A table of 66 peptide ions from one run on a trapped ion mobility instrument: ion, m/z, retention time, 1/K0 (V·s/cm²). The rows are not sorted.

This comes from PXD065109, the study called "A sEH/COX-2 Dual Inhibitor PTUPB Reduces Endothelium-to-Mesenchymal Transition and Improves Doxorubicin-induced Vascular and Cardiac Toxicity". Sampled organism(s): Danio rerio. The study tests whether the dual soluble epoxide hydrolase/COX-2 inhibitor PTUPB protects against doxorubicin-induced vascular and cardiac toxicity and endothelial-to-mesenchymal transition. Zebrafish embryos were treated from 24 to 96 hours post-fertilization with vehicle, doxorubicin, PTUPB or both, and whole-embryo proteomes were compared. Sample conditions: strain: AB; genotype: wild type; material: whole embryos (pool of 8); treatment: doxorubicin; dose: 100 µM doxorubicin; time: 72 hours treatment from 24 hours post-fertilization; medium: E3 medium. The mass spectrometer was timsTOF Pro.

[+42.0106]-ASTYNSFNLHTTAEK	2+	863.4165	60.0	1.077
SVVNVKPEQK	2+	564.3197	21.6	0.851
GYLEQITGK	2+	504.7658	66.8	0.801
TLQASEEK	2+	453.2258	16.7	0.792
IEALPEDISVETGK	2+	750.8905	64.0	0.988
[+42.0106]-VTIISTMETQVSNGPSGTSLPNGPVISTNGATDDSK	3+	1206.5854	65.7	1.174
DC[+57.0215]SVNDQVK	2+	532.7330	19.4	0.805
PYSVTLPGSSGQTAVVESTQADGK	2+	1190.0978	59.2	1.233
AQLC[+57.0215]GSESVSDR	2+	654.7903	22.4	0.918
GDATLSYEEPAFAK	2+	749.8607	60.8	0.984
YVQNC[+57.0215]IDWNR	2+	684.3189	60.1	0.924
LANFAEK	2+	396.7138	24.7	0.721
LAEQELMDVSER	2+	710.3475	61.6	0.948
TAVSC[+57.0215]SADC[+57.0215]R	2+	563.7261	18.0	0.823
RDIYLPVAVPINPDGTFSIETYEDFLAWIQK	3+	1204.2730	69.5	1.088
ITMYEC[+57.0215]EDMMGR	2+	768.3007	63.2	0.983
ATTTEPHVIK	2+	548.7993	22.0	0.848
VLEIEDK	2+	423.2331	26.9	0.764
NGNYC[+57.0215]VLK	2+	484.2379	26.2	0.791
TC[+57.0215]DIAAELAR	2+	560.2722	63.7	0.851
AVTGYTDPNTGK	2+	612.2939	22.3	0.857
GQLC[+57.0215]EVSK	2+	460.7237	20.5	0.763
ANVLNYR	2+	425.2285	27.3	0.733
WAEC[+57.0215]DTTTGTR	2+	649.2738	22.8	0.868
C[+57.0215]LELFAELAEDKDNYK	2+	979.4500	68.3	1.176
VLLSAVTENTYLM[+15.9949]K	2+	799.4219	67.2	1.074
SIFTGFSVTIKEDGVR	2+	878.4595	68.8	1.108
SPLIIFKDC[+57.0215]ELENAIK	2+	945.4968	68.6	1.156
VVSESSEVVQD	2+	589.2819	30.2	0.841
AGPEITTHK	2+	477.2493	19.3	0.775
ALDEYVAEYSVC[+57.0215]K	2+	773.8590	63.6	0.996
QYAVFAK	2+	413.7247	29.6	0.754
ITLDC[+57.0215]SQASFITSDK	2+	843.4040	64.1	1.035
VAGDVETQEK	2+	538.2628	18.5	0.815
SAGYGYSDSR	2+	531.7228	20.4	0.830
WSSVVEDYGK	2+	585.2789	60.8	0.856
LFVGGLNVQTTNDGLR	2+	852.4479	67.3	1.038
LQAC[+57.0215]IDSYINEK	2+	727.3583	61.3	0.966
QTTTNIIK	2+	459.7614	24.0	0.792
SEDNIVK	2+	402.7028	19.3	0.742
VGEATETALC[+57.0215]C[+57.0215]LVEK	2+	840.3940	66.8	1.034
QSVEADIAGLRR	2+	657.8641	67.8	0.927
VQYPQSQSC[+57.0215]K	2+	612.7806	20.2	0.896
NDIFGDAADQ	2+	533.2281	43.4	0.803
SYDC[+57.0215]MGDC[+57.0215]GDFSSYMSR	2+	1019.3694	59.9	1.093
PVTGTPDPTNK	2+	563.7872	21.2	0.831
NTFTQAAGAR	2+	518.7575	23.5	0.801
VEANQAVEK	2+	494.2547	18.3	0.783
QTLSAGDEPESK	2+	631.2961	21.4	0.896
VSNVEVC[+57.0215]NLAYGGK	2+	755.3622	58.3	0.991
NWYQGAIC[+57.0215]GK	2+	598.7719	62.7	0.866
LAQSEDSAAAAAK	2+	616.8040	20.1	0.874
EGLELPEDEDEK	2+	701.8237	58.1	0.937
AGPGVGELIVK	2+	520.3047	67.1	0.820
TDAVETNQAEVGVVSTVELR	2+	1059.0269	64.6	1.143
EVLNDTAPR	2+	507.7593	23.6	0.836
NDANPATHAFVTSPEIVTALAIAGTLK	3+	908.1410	69.2	1.139
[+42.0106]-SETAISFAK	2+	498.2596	45.8	0.820
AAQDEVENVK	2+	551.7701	21.5	0.848
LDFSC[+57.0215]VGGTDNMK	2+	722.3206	61.2	0.948
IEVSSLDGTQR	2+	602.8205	57.3	0.869
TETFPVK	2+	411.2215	27.1	0.762
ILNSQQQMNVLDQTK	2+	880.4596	60.2	1.054
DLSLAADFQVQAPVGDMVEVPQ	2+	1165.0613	65.5	1.217
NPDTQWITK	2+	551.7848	60.1	0.831
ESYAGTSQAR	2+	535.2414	17.7	0.816